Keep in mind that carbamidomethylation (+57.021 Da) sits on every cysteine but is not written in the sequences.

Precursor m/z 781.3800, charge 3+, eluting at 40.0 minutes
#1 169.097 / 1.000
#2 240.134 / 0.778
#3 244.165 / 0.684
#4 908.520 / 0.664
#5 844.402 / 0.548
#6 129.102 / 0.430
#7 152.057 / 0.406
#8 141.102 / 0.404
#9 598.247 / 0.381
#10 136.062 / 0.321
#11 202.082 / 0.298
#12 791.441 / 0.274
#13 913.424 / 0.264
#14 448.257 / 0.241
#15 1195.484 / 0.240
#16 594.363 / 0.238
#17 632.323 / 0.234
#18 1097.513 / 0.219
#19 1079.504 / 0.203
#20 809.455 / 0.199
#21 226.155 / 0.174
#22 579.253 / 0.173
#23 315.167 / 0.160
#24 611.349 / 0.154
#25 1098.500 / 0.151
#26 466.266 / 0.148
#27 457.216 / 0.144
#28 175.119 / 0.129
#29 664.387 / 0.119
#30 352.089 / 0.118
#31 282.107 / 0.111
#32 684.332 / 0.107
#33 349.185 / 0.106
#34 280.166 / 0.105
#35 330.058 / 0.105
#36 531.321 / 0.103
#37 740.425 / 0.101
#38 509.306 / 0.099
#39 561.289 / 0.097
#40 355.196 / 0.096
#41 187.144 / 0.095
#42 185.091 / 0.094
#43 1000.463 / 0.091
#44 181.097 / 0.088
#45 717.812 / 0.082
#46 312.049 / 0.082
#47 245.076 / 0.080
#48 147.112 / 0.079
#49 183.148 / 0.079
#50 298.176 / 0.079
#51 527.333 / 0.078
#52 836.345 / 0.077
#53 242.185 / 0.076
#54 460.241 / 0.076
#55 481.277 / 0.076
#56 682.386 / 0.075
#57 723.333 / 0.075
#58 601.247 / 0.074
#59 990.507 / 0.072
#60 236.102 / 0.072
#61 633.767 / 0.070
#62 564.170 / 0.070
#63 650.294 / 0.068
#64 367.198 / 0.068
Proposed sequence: SNLKPAPTVPAAPSS[Phospho]PDATSEPK
Conf.: 98%
Lower-ranked matches: nothing close
Chemical formula: C98H161N26O38P
Monoisotopic mass: 2341.1203 Da
Precursor mass error: -0.9 ppm
Matched intensity: 71%
Bond coverage: 13 of 22
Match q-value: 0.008
Protein match: Cell cycle exit and neuronal differentiation protein 1 (Cend1, Q9JKC6)
Protein positions: 76-98
Species: Mus musculus
Observed mass: 2341.118 Da
Fragment matches:
int PA 169.097
int PAA 240.134
y(2) 244.165
b(9) 908.520
y(8) 844.402
y(1)-H2O 129.102
int PA-CO 141.102
y(11)++ 598.247
b(2) 202.082
b(8)-H2O 791.441
y(9)-H3PO4 913.424
y(11) 1195.484
y(6) 632.323
y(11)-H3PO4 1097.513
b(8) 809.455
y(2)-H2O 226.155
b(3) 315.167
b(6) 611.349
b(22)++ 1098.500
int PAPTV 466.266
y(9)-H3PO4++ 457.216
int PSS[Phospho] 352.089
int PTV-H2O 280.166
y(5) 561.289
y(3)-H2O 355.196
int PS 185.091
y(10)-H3PO4 1000.463
y(14)++ 717.812
y(1) 147.112
int PTV 298.176
int LK 242.185
y(4) 460.241
int PDATSE 601.247
y(12)++ 633.767
int PSS[Phospho]PD 564.170
int PAPT 367.198

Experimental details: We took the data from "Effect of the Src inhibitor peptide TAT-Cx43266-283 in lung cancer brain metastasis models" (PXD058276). The sample was sourced from Mus musculus. Recorded for this sample: extract: phosphopeptides (titanium dioxide enrichment). The peptides result from digestion with trypsin. Data acquired on Q Exactive.